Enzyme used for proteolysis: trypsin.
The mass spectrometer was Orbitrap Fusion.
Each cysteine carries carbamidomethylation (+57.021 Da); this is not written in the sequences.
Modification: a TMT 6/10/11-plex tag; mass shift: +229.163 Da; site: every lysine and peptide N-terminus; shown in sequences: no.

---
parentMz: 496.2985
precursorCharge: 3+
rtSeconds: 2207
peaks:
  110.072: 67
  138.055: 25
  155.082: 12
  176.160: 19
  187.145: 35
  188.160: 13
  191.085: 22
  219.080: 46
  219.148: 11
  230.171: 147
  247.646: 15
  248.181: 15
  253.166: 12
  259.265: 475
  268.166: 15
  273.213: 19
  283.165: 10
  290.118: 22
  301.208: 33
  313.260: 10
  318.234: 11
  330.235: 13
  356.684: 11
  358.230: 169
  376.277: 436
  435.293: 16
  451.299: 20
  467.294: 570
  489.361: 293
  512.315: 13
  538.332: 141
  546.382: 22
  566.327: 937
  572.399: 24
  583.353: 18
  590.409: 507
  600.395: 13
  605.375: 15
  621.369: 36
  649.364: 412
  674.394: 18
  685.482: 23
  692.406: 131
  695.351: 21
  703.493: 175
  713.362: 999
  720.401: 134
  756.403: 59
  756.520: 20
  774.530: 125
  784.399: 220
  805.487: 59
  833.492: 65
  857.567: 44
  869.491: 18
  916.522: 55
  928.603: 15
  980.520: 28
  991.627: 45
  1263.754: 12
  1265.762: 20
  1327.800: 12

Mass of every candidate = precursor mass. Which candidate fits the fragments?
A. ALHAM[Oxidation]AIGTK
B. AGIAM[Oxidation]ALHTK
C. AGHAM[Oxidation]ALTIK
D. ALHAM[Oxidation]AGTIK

Which one? C, AGHAM[Oxidation]ALTIK. b and y ion matches: 2 for A, 3 for B, 10 for C and 4 for D.

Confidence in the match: 0.90
Other possibilities: AGHSMALTIK (0.10)
Peak labels (top candidate): Imm-H = 110.07; AM[Oxidation]-CO internal = 191.09; AM[Oxidation] internal = 219.08; cleaved tag = 230.17; a1 = 273.21; AM[Oxidation]A internal = 290.12; b1 = 301.21; a2 = 330.24; b2 = 358.23; y1 = 376.28; a3 = 467.29; y2 = 489.36; a4 = 538.33; b4 = 566.33; y3-H2O = 572.40; y3 = 590.41; b5-CH4SO = 649.36; y4-H2O = 685.48; b5-H2O = 695.35; y4 = 703.49; b5 = 713.36; b6-CH4SO = 720.40; a6 = 756.40; y5-H2O = 756.52; y5 = 774.53; b6 = 784.40; y6-CH4SO = 857.57; y7-CH4SO = 928.60; b8-H2O = 980.52